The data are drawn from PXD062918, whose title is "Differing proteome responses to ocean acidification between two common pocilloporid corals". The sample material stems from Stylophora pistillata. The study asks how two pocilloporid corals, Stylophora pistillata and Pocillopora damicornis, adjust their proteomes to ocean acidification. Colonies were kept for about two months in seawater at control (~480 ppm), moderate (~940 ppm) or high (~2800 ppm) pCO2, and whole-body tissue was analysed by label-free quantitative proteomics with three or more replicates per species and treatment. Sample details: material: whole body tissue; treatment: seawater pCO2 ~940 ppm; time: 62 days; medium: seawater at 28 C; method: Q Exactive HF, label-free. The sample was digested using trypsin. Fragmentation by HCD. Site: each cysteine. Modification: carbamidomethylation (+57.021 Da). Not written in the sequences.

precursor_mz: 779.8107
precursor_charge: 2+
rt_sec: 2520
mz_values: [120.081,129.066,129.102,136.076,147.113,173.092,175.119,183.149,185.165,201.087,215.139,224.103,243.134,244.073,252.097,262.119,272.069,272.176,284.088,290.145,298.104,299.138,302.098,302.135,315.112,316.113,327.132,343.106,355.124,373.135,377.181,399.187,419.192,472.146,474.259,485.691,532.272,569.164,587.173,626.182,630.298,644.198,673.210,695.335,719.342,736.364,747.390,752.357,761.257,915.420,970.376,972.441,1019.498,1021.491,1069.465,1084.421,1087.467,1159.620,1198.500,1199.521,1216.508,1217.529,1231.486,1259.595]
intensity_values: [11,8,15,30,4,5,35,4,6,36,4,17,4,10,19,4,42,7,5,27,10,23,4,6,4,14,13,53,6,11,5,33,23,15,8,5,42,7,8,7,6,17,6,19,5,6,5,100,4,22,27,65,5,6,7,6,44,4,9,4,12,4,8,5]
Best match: (pyro)-QCAEDGYGYLEDR
Probability correct: 99%
PTMs: cyclisation to pyroglutamate on the N-terminus
Formula: C65H91N17O26S
Error: +1.7 ppm
Share of listed intensity explained: 70%
Cleavages seen: 11 of 12
Source protein: Glutamine synthetase (Glul, A0A2B4SH24)
Protein positions: 365-377
Precursor neutral mass: 1557.607 Da
Order not fixed by the main ion series: Q1-C2
Assignments:
175.119  y1 +R
290.145  y2 +D
419.192  y3 +E
532.272  y4 +L
695.335  y5 +Y
752.357  y6 +G
915.420  y7 +Y
972.441  y8 +G
1087.467  y9 +D
1216.508  y10 +E
272.069  b2 +(pyro)-QC
343.106  b3 +A
472.146  b4 +E
587.173  b5 +D
644.198  b6 +G
1069.465  y9-H2O
1198.500  y10-H2O
569.164  b5-H2O
626.182  b6-H2O
244.073  a2
315.112  a3
173.092  internal AE-CO
201.087  internal AE
215.139  internal LE-CO
243.134  internal LE
284.088  internal EDG-H2O
298.104  internal AED-H2O
302.098  internal EDG
316.113  internal AED
373.135  internal AEDG
136.076  Y immonium